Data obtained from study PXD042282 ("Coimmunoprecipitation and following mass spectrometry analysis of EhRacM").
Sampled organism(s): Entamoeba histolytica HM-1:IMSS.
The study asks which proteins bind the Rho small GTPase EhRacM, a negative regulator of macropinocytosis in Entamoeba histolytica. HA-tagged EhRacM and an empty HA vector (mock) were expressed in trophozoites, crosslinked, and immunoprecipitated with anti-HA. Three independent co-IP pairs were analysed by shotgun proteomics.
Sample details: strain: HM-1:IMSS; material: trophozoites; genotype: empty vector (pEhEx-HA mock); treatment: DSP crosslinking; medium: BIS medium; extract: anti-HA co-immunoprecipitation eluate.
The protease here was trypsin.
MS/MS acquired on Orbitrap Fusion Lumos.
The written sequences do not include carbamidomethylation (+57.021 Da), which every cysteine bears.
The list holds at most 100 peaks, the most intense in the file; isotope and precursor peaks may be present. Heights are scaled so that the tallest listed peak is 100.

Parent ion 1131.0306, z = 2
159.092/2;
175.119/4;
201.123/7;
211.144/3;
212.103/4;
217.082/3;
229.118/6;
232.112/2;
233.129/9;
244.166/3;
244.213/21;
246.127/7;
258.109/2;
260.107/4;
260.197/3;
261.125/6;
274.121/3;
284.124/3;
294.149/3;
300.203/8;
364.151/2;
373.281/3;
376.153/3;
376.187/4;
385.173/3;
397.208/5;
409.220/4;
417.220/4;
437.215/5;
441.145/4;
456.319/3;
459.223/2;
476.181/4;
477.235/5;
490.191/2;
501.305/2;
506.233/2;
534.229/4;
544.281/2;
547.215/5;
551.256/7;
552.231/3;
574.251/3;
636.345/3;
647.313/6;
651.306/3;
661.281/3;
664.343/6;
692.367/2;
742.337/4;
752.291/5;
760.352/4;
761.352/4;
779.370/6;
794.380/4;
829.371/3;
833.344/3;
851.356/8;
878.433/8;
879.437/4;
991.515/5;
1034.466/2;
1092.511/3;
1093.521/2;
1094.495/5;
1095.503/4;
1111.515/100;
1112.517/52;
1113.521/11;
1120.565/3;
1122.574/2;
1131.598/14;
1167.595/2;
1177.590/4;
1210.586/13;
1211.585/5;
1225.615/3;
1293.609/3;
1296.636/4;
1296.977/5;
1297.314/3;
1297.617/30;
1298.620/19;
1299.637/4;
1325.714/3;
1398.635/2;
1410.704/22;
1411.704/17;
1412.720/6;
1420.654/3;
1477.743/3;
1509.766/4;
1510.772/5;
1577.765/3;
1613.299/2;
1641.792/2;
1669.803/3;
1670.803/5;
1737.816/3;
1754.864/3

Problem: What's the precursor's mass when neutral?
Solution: First m/z − 1.00728, then × 2: 2260.047 Da.

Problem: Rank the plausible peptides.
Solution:
- DIFTDCVISVPGYFTENQR	near certain, 99%

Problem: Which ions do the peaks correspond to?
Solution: 1111.515: y9; 1112.517: y9 iso1; 1297.617: y11; 1410.704: y12; 1298.620: y11 iso1; 1411.704: y12 iso1; 1210.586: y10; 1113.521: y9 iso2; 851.356: b7; 201.123: a2; 229.118: b2; 647.313: y5; 477.235: b4; 1510.772: y13 iso1; 1094.495: y9-NH3; 1670.803: y14 iso1; 752.291: b6; 1211.585: y10 iso1; 175.119: y1; 376.187: b3; 794.380: y6; 1095.503: y9-NH3 iso1; 260.107: int CV; 476.181: int TDCV; 1509.766: y13; 417.220: y3; 1669.803: y14; 574.251: b5-H2O; 833.344: b7-H2O; 217.082: int TD; 364.151: int FTD; 459.223: b4-H2O; 232.112: int CV-CO

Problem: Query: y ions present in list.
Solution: y1, y3, y5, y6, y9, y10, y11, y12, y13 and y14.

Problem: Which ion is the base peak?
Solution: At m/z 1111.515: y9, corresponding to the last 9 residues (PGYFTENQR), charge 1+.

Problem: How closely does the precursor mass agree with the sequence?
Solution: The calculated m/z comes out at 1131.0308, for an error of -0.2 ppm.

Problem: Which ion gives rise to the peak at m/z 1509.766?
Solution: You are looking at y13 at m/z 1509.766, which corresponds to the last 13 residues (VISVPGYFTENQR), charge 1+.